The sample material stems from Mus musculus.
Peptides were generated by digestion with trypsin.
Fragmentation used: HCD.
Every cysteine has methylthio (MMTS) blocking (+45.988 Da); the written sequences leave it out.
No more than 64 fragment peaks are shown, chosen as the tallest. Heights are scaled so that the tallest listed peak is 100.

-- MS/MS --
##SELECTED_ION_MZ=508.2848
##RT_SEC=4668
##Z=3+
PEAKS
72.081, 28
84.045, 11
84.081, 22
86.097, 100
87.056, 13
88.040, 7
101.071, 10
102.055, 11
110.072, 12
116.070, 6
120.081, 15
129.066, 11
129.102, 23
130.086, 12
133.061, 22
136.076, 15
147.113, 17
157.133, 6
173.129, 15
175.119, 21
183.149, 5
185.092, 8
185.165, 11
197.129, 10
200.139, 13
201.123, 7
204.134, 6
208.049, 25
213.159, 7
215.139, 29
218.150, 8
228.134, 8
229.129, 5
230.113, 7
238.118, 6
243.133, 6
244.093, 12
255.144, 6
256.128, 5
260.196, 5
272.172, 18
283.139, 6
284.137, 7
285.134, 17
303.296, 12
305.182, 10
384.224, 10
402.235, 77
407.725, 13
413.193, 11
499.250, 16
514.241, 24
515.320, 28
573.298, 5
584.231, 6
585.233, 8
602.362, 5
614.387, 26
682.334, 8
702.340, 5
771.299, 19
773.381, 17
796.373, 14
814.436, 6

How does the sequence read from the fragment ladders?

Precursor neutral mass is 1521.833 Da (m/z 508.2848, charge state 3+).

y series, read from the C-terminus, beginning at water plus a proton (19.018):
y1 147.113: +128.095 = K
y2 218.150: +71.037 = A
y3 305.182: +87.032 = S
y4 402.235: +97.053 = P
y5 515.320: +113.085 = L/I
y6 614.387: +99.067 = V
Intact peptide (MH+) less the final y ion: 908.45 = an open gap

Beginning at a proton (1.007), read the b ions from the N-terminus:
b2 285.134: +284.127 = a gap that could be F + H
b3 413.193: +128.059 = Q
b4 514.241: +101.048 = T
b6 682.334: +168.093 = a gap that could be A + P
b7 796.373: +114.039 = N

From b 796.373, y 614.387 and the neutral mass: 113.09 = L/I

Together the steps give [284.127 Da]QT[168.093 Da]NLVLPSAK, with each open stretch written as its mass. Mass does not tell L from I, so L stands for either.

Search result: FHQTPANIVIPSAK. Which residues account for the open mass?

FH accounts for the 284.127 gap (calc. 284.127).
PA accounts for the 168.093 gap (calc. 168.090).
Total: 1521.830 Da calculated, 1521.833 Da from the precursor.

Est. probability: 0.99
Peaks accounted for: Imm-L/I = 86.097; y4 = 402.235; Imm-V = 72.081; y5 = 515.320; y6 = 614.387; b4 = 514.241; y1-H2O = 129.102; Imm-K-NH3 = 84.081; b2 = 285.134; y1 = 147.113; Imm-F = 120.081; b7 = 796.373; Imm-N = 87.056; y2-H2O = 200.139; Imm-H = 110.072; y1-NH3 = 130.086; b3 = 413.193; Imm-Q-NH3 = 84.045; int IV-CO = 185.165; Imm-Q = 101.071; y4-H2O = 384.224; y3 = 305.182; int NI = 228.134; b6 = 682.334; int PS = 185.092; y2 = 218.150; int QT = 230.113; y2-NH3 = 201.123; int IV = 213.159; int PAN = 283.139; int PSA-H2O = 238.118; int PSA = 256.128